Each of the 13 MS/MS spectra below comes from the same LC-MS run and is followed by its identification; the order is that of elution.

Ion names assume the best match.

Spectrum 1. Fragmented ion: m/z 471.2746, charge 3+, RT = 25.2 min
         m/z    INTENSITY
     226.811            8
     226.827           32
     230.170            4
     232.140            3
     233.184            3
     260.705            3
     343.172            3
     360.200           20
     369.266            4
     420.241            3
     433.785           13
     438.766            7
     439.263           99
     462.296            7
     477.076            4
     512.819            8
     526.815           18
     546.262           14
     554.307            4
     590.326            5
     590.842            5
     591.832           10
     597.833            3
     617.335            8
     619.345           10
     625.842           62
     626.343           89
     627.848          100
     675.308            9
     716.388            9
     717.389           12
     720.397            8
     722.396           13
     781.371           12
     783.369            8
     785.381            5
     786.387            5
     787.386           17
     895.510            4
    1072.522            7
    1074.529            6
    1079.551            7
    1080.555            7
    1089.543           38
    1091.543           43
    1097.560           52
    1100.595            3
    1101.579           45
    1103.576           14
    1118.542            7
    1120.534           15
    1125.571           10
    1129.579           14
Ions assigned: 232.140: y2, 360.200: y3, 546.262: y5, 675.308: y6, 369.266: b1++, 433.785: b2++, 462.296: b3++, 526.815: b4++, 590.842: b5++, 619.345: b6++, 343.172: y3-NH3
Candidate sequences:
1) [TMTpro]-K[TMTpro]EGEQGR: 90%
Matched intensity: 11% | Bond coverage: 6 of 6 | Observed mass: 1410.802 Da

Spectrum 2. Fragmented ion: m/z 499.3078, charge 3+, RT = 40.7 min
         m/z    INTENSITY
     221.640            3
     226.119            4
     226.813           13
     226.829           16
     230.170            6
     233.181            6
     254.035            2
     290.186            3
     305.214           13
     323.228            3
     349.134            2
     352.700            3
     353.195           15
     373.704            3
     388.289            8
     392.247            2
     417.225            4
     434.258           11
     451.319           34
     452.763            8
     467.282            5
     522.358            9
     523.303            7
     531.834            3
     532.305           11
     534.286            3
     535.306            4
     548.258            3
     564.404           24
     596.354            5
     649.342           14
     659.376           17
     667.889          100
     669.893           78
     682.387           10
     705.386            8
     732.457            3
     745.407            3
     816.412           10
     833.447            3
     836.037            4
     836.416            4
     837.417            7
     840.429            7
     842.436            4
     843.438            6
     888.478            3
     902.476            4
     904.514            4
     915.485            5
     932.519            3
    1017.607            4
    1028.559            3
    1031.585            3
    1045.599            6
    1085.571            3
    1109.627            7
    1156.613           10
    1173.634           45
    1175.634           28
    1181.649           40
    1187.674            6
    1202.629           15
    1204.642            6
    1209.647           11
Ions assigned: 451.319: y1, 564.404: y2, 531.834: y6++, 434.258: b1, 705.386: b3, 353.195: b3++, 833.447: b4, 417.225: b4++, 932.519: b5, 1045.599: b6, 523.303: b6++, 816.412: b4-NH3, 915.485: b5-NH3, 1028.559: b6-NH3, 904.514: a5, 1017.607: a6, 305.214: whole tag
Candidate sequences:
1) [TMTpro]-ERDQVLK[TMTpro]: 95%
Matched intensity: 22% | Bond coverage: 5 of 6 | Observed mass: 1494.902 Da

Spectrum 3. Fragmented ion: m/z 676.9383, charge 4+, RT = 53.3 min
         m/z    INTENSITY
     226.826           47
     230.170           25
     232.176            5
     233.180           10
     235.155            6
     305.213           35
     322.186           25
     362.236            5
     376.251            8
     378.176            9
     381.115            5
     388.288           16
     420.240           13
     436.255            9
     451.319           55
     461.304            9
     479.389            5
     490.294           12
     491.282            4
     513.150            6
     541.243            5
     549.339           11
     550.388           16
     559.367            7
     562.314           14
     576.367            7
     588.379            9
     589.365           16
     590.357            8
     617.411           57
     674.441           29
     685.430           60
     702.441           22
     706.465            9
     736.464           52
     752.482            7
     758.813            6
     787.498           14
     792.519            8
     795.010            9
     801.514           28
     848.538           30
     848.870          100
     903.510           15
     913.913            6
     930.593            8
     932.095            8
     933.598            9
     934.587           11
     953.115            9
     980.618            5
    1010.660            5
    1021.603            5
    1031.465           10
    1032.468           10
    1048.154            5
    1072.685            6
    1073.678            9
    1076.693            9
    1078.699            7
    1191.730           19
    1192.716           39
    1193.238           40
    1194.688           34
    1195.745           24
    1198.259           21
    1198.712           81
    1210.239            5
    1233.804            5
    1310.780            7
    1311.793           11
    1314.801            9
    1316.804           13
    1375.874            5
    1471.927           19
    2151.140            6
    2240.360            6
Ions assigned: 451.319: y1, 588.379: y2, 685.430: y3, 559.367: y4++, 1471.927: y8, 736.464: y8++, 362.236: b1, 490.294: b2, 589.365: b3, 702.441: b4, 801.514: b5, 1233.804: b6, 617.411: b6++, 1010.660: b11++, 706.465: b12+++, 787.498: int. PGTVK[TMTpro], 305.213: whole tag
Candidate sequences:
1) [TMTpro]-GQVLVK[TMTpro]PGTVK[TMTpro]PHK[TMTpro]: 99%
Matched intensity: 31% | Bond coverage: 10 of 13 | Observed mass: 2703.724 Da
Another precursor seems to contribute: [TMTpro]-DAAIEVK[TMTpro]/2 at m/z 677.41, with 491.282: b2, 550.388: y2, 562.314: b3, 792.519: y4, 903.510: b6, 934.587: y6

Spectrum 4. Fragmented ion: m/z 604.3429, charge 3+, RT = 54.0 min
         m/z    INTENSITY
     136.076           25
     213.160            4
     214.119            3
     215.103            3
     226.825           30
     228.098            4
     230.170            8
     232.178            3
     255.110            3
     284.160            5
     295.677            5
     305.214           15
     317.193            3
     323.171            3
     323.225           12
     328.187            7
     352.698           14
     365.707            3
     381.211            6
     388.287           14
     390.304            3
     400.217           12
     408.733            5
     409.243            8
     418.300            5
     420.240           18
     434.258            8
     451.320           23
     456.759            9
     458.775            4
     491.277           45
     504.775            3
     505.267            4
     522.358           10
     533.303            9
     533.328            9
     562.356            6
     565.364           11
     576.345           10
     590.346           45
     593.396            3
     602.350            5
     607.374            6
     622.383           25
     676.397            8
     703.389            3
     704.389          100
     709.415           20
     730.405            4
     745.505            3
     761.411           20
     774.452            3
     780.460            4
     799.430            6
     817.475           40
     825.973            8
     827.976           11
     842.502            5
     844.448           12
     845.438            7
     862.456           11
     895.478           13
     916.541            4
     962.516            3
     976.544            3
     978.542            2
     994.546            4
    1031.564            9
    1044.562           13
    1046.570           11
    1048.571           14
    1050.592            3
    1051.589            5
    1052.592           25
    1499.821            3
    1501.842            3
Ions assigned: 451.320: y1, 565.364: y2, 622.383: y3, 709.415: y4, 780.460: y5, 895.478: y6, 994.546: y7, 704.389: b4, 817.475: b5, 916.541: b6, 1031.564: b7, 976.544: y7-H2O, 676.397: a4, 328.187: int. LVD, 305.214: whole tag
Candidate sequences:
1) [TMTpro]-NGEVLVDASGNK[TMTpro]: 99%
Matched intensity: 34% | Bond coverage: 8 of 11 | Observed mass: 1810.007 Da

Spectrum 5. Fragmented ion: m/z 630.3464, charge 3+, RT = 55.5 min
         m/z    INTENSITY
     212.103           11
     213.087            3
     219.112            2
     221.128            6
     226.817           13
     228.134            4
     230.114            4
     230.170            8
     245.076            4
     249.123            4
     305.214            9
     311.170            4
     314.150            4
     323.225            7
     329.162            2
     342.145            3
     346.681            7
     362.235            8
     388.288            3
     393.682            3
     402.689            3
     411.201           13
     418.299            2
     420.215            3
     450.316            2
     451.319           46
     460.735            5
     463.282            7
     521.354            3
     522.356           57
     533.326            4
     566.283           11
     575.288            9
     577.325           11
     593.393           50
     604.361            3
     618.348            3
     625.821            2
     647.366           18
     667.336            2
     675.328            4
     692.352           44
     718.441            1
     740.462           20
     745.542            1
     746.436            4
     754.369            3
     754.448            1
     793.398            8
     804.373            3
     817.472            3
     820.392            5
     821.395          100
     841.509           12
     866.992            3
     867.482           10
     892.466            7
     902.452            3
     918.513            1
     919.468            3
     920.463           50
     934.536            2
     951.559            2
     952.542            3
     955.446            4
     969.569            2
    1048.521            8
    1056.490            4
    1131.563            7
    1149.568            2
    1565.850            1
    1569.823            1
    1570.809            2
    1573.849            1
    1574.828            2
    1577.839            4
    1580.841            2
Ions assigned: 451.319: y1, 522.356: y2, 593.393: y3, 740.462: y4, 841.509: y5, 969.569: y6, 362.235: b1, 463.282: b2, 577.325: b3, 692.352: b4, 821.395: b5, 920.463: b6, 1048.521: b7, 1149.568: b8, 951.559: y6-H2O, 952.542: y6-NH3, 675.328: b4-NH3, 804.373: b5-NH3, 902.452: b6-H2O, 1131.563: b8-H2O, 793.398: a5, 892.466: a6, 212.103: int. QT-H2O, 219.112: int. FA, 221.128: int. TF-CO, 228.134: int. VQ, 230.114: int. QT, 245.076: int. DE, 249.123: int. TF, 305.214: whole tag
Candidate sequences:
1) [TMTpro]-GTNDEVQTFAAK[TMTpro]: 99%
Matched intensity: 71% | Bond coverage: 11 of 11 | Observed mass: 1888.017 Da

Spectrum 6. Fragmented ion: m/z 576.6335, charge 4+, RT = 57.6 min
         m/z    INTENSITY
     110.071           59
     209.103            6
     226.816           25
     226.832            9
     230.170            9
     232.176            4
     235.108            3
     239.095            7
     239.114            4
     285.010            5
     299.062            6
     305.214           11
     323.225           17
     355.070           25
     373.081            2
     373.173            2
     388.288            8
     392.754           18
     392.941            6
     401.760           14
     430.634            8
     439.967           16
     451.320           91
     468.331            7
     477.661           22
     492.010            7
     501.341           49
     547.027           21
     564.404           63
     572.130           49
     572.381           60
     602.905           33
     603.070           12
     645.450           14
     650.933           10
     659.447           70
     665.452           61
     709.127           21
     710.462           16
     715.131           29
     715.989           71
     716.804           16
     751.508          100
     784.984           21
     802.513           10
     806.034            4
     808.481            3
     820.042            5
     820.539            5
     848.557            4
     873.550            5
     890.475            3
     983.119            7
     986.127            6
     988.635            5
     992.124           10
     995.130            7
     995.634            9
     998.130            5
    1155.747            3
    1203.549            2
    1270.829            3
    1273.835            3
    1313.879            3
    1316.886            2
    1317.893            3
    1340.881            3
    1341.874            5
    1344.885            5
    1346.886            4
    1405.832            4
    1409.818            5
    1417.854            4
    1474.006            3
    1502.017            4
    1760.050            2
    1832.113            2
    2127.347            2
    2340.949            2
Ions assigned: 451.320: y1, 564.404: y2, 665.452: y3, 802.513: y4, 401.760: y4++, 873.550: y5, 602.905: b5++, 1317.893: b6, 659.447: b6++, 439.967: b6+++, 715.989: b7++, 477.661: b7+++, 1502.017: b8, 751.508: b8++, 501.341: b8+++, 820.042: b9++, 547.027: b9+++, 392.754: y4-H2O++, 650.933: b6-NH3++, 1474.006: a8, 572.130: p-H2O++++, 572.381: p-NH3++++, 209.103: int. AH, 239.114: int. HT, 110.071: immonium H, 305.214: whole tag, 820.539: b9++ 13C
Candidate sequences:
1) [TMTpro]-RK[TMTpro]PTIIIAHTLK[TMTpro]: 99%
Matched intensity: 69% | Bond coverage: 7 of 11 | Observed mass: 2302.505 Da

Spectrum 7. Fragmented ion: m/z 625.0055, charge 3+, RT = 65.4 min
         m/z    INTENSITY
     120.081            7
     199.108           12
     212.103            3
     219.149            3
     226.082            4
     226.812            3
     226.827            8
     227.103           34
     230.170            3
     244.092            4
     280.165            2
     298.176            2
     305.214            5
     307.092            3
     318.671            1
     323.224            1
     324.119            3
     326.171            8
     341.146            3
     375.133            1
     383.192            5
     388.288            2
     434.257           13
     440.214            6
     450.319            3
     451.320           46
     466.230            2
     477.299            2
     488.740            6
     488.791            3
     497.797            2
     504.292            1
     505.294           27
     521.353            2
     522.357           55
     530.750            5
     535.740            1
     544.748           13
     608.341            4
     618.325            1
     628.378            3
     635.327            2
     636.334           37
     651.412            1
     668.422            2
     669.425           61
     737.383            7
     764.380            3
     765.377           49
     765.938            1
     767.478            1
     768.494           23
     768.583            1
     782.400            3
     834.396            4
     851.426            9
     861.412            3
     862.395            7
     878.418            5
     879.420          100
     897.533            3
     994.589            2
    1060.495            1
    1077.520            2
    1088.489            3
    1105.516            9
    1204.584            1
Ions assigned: 451.320: y1, 522.357: y2, 669.425: y3, 768.494: y4, 897.533: y5, 994.589: y6, 497.797: y6++, 434.257: b1, 505.294: b2, 636.334: b3, 765.377: b4, 879.420: b5, 1105.516: b7, 1204.584: b8, 651.412: y3-H2O, 488.791: y6-H2O++, 618.325: b3-H2O, 861.412: b5-H2O, 862.395: b5-NH3, 1088.489: b7-NH3, 477.299: a2, 608.341: a3, 737.383: a4, 851.426: a5, 1077.520: a7, 199.108: int. PE-CO, 212.103: int. NP, 226.082: int. EN-H2O, 227.103: int. PE, 244.092: int. EN, 326.171: int. PEV, 341.146: int. ENP, 375.133: int. MEN, 440.214: int. NPEV, 120.081: immonium F, 305.214: whole tag
Candidate sequences:
1) [TMTpro]-EAMENPEVFAK[TMTpro]: 99%
Matched intensity: 85% | Bond coverage: 10 of 10 | Observed mass: 1871.995 Da

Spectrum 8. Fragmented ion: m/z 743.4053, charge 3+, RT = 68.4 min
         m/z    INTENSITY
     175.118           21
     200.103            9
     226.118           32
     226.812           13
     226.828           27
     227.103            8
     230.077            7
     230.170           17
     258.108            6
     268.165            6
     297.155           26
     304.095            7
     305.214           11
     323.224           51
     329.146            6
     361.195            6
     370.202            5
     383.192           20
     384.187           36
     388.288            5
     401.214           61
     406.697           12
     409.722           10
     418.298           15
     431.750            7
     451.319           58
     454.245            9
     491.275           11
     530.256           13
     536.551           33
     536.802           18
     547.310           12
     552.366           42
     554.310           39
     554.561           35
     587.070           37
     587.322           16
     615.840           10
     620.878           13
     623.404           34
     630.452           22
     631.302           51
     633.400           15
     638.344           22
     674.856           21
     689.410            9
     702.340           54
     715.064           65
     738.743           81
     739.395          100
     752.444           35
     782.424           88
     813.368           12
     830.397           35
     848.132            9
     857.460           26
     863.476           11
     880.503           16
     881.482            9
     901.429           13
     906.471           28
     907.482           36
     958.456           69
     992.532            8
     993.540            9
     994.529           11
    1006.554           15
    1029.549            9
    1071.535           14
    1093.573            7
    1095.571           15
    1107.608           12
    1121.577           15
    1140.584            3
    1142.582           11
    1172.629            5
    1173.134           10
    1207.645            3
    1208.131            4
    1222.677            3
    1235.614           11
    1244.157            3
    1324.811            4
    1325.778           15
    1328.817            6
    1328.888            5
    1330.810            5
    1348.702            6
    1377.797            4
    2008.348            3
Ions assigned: 451.319: y1, 552.366: y2, 623.404: y3, 752.444: y4, 880.503: y5, 491.275: b2, 638.344: b3, 739.395: b4, 907.482: b6, 1006.554: b7, 1121.577: b8, 1235.614: b9, 1348.702: b10, 863.476: y5-NH3, 431.750: y5-H2O++, 268.165: int. PAV, 329.146: int. VDN, 383.192: int. PAVD, 305.214: whole tag
Candidate sequences:
1) [TMTpro]-GEFTPAVDNLQEATK[TMTpro]: 99%
Matched intensity: 25% | Bond coverage: 12 of 14 | Observed mass: 2227.194 Da

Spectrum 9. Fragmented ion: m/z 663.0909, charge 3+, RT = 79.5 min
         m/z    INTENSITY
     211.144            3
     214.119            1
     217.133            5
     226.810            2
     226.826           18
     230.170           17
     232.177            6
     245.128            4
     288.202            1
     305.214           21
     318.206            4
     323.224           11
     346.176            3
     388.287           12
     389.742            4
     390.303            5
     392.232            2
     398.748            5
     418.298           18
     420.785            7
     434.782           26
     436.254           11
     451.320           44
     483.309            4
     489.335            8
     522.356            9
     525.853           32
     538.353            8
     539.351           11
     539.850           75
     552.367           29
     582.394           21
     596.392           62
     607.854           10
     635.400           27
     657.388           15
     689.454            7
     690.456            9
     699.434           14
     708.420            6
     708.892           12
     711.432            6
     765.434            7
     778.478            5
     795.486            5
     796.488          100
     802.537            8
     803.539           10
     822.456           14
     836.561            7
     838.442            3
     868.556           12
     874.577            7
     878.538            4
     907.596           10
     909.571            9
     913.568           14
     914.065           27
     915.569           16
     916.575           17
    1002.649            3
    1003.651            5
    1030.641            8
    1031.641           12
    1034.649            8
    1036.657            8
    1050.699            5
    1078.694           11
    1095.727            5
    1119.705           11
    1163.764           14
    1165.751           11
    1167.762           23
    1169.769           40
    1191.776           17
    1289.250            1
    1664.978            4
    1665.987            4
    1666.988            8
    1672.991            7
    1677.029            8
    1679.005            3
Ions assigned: 451.320: y1, 552.367: y2, 699.434: y3, 796.488: y4, 398.748: y4++, 909.571: y5, 1119.705: y7, 436.254: b1, 868.556: b2, 434.782: b2++, 483.309: b3++, 1078.694: b4, 539.850: b4++, 1191.776: b5, 596.392: b5++, 778.478: y4-H2O, 389.742: y4-H2O++, 1050.699: a4, 211.144: int. PL, 217.133: int. PF-CO, 245.128: int. PF, 346.176: int. PFT, 305.214: whole tag
Candidate sequences:
1) [TMTpro]-MK[TMTpro]PLIPFTK[TMTpro]: 99%
Matched intensity: 44% | Bond coverage: 8 of 8 | Observed mass: 1986.251 Da

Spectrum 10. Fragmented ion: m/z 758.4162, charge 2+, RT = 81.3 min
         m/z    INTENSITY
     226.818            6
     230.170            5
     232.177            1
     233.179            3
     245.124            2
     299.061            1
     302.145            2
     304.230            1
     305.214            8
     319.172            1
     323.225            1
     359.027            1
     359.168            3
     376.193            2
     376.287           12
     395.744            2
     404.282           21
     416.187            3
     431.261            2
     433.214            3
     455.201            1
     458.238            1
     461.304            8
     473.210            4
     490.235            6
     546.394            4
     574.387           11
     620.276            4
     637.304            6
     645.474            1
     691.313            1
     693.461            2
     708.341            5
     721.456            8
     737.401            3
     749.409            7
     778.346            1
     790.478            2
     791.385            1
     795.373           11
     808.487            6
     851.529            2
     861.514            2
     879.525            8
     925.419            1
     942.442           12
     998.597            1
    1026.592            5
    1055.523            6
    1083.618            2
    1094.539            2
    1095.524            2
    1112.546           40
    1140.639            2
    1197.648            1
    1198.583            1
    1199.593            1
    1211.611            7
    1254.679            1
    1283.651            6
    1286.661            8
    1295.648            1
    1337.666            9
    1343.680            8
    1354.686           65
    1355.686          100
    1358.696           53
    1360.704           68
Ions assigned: 319.172: y3, 376.193: y4, 433.214: y5, 490.235: y6, 637.304: y7, 708.341: y8, 795.373: y9, 942.442: y10, 1055.523: y11, 1112.546: y12, 404.282: b1, 461.304: b2, 574.387: b3, 721.456: b4, 808.487: b5, 879.525: b6, 1026.592: b7, 1083.618: b8, 1140.639: b9, 1197.648: b10, 1254.679: b11, 245.124: y2-NH3, 302.145: y3-NH3, 359.168: y4-NH3, 416.187: y5-NH3, 473.210: y6-NH3, 620.276: y7-NH3, 691.313: y8-NH3, 778.346: y9-NH3, 925.419: y10-NH3, 1094.539: y12-H2O, 1095.524: y12-NH3, 790.478: b5-H2O, 861.514: b6-H2O, 376.287: a1, 546.394: a3, 693.461: a4, 851.529: a6, 998.597: a7, 749.409: p-H2O++, 305.214: whole tag
Candidate sequences:
1) [TMTpro]-VGLFSAFGGGGSR: 99%
Matched intensity: 39% | Bond coverage: 11 of 12 | Observed mass: 1514.818 Da

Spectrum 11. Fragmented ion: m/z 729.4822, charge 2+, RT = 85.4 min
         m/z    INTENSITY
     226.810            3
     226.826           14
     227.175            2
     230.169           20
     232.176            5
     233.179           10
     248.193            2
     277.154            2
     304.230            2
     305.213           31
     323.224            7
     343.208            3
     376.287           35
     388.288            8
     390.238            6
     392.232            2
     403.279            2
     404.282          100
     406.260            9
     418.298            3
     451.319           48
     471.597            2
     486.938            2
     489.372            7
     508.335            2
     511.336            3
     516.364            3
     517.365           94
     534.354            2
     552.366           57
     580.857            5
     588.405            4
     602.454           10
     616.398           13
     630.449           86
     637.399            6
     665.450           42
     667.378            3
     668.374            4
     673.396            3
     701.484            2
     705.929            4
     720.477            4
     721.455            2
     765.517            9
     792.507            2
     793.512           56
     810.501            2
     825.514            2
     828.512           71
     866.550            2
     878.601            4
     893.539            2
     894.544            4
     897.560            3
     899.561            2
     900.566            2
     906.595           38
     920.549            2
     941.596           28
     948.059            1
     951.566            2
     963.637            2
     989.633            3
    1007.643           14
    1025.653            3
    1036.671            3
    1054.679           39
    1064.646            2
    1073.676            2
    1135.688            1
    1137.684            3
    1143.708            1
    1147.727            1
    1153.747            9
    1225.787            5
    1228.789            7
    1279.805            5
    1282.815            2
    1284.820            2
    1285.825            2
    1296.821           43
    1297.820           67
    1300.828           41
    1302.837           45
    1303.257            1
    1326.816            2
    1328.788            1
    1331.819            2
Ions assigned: 451.319: y1, 552.366: y2, 665.450: y3, 828.512: y4, 941.596: y5, 1054.679: y6, 404.282: b1, 517.365: b2, 630.449: b3, 793.512: b4, 906.595: b5, 1007.643: b6, 534.354: y2-H2O, 810.501: y4-H2O, 1036.671: y6-H2O, 989.633: b6-H2O, 376.287: a1, 489.372: a2, 602.454: a3, 765.517: a4, 878.601: a5, 720.477: p-H2O++, 227.175: int. LI, 277.154: int. IY, 390.238: int. LIY, 305.213: whole tag
Candidate sequences:
1) [TMTpro]-VLIYLTK[TMTpro]: 99%
Matched intensity: 65% | Bond coverage: 6 of 6 | Observed mass: 1456.950 Da

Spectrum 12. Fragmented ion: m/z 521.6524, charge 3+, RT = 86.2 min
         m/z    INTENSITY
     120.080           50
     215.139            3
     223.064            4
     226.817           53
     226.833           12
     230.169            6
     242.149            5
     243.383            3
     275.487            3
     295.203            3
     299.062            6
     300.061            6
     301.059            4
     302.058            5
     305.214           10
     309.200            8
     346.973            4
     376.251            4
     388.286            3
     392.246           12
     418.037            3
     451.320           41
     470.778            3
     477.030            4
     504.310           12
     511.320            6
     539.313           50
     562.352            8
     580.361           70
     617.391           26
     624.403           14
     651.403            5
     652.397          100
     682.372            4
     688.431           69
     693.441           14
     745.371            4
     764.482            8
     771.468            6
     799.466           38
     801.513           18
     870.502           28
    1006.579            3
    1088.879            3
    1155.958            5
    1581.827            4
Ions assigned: 451.320: y1, 580.361: y2, 693.441: y3, 764.482: y4, 392.246: b1, 539.313: b2, 652.397: b3, 799.466: b4, 870.502: b5, 562.352: y2-H2O, 504.310: y6-NH3++, 511.320: a2, 624.403: a3, 771.468: a4, 120.080: immonium F, 305.214: whole tag
Candidate sequences:
1) [TMTpro]-SFLFAIEK[TMTpro]: 99%
Matched intensity: 62% | Bond coverage: 7 of 7 | Observed mass: 1561.935 Da

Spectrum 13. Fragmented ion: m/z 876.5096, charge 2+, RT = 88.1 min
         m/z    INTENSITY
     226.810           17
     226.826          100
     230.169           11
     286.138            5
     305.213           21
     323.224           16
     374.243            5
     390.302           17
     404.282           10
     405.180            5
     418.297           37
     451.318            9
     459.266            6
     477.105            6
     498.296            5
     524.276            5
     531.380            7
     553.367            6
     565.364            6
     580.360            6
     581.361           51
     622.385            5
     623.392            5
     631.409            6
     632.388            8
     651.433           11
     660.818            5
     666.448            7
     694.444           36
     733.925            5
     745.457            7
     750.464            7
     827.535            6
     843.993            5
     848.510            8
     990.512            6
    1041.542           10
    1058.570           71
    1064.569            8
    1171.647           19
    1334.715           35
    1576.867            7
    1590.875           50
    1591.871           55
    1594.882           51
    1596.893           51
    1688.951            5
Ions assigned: 459.266: y4, 1058.570: y10, 1171.647: y11, 1334.715: y12, 418.297: b1, 581.361: b2, 694.444: b3, 848.510: b5, 1041.542: y10-NH3, 390.302: a1, 553.367: a2, 666.448: a3, 305.213: whole tag
Candidate sequences:
1) [TMTpro]-LYLPGFLANNGIR: 90%
Matched intensity: 39% | Bond coverage: 5 of 12 | Observed mass: 1751.005 Da

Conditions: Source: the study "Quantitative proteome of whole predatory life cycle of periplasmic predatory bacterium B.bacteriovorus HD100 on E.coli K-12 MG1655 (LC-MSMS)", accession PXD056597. Taxonomy: Bdellovibrio bacteriovorus HD100. Proteins were subjected to digestion with trypsin. Spectra from Orbitrap Fusion Lumos.